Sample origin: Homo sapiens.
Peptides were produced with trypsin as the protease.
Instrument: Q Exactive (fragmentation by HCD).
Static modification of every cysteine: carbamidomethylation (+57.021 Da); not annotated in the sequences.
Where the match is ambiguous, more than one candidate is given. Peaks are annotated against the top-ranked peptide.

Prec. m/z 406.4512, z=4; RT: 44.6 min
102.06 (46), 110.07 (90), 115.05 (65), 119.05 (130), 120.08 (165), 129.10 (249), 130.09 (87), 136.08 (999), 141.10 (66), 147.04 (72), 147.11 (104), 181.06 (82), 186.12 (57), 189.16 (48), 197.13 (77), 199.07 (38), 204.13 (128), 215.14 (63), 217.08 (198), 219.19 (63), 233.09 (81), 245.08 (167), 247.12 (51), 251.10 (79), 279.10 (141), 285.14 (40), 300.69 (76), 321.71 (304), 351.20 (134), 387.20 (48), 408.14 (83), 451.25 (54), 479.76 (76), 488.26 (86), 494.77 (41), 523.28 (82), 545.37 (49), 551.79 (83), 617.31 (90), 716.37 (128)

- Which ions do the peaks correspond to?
  147.11 y1, 204.13 y2, 351.20 y3, 488.26 y4, 617.31 y5, 716.37 y6, 479.76 y7++, 551.79 y9++, 279.10 b2, 408.14 b3, 129.10 y1-H2O, 130.09 y1-NH3, 186.12 y2-H2O, 251.10 a2, 217.08 DE-CO internal, 245.08 DE internal, 285.14 HF internal, 387.20 SGK(gg) internal, 102.06 imm E, 110.07 imm H, 120.08 imm F, 136.08 imm Y

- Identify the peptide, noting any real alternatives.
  {"YDEISGK(gg)VEHFGK": "99%"}

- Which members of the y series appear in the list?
  y1, y2, y3, y4, y5, y6, y7 and y9.

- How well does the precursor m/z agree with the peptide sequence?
  The calculated m/z is 406.4507, so the error is +1.3 ppm.

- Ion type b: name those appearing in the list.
  b2 and b3.